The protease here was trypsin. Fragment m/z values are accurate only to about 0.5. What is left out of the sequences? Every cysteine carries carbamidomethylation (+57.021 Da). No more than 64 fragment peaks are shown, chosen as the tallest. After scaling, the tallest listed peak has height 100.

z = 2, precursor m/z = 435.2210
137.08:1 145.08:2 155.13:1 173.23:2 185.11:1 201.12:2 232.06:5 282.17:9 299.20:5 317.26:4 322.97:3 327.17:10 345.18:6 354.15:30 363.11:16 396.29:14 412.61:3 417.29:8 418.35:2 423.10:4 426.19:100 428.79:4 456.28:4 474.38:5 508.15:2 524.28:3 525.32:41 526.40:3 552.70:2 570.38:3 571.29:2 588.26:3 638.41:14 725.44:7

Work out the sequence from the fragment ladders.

Neutral mass 868.427 Da (precursor m/z 435.2210, 2+).

Reading the y ions from the C-terminus, with water plus a proton (19.018) as the start:
y(n) 185.11: +166.09 = a gap, not read here
y(n) 282.17: +97.06 = P
y(n) 396.29: +114.12 = N
y(n) 525.32: +129.03 = E
y(n) 638.41: +113.09 = L/I
y(n) 725.44: +87.03 = S
Final y -> MH+: 143.99 = possibly G + S

b ladder as read from the N-terminus, with a proton (1.007) as the base:
b2 145.08: +144.07 = possibly G + S
b3 232.06: +86.98 = S
b4 345.18: +113.12 = L/I
b5 474.38: +129.20 = E
b6 588.26: +113.88 = N
Delta mass, final b ion to full peptide (MH+ minus water): 263.16 = a gap, not read here

So far the sequence reads (144.07 Da)SLENP(166.09 Da), with masses in place of the unread parts. L stands for leucine or isoleucine, which have the same mass.

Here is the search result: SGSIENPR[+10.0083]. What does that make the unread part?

Gap 144.07 -> SG (144.053)
Gap 166.09 -> R[+10.0083] (166.109)
Total: 868.428 Da calculated, 868.427 Da from the precursor.

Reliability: very strong
Fragment assignments:
m/z 185.11: y1+
m/z 282.17: y2+
m/z 396.29: y3+
m/z 525.32: y4+
m/z 638.41: y5+
m/z 725.44: y6+
m/z 363.11: y6++
m/z 145.08: b2+
m/z 232.06: b3+
m/z 345.18: b4+
m/z 474.38: b5+
m/z 588.26: b6+
m/z 354.15: y6-H2O++
m/z 327.17: b4-H2O+
m/z 456.28: b5-H2O+
m/z 570.38: b6-H2O+
m/z 317.26: a4+
m/z 426.19: precursor-H2O++
m/z 526.40: y4+ iso1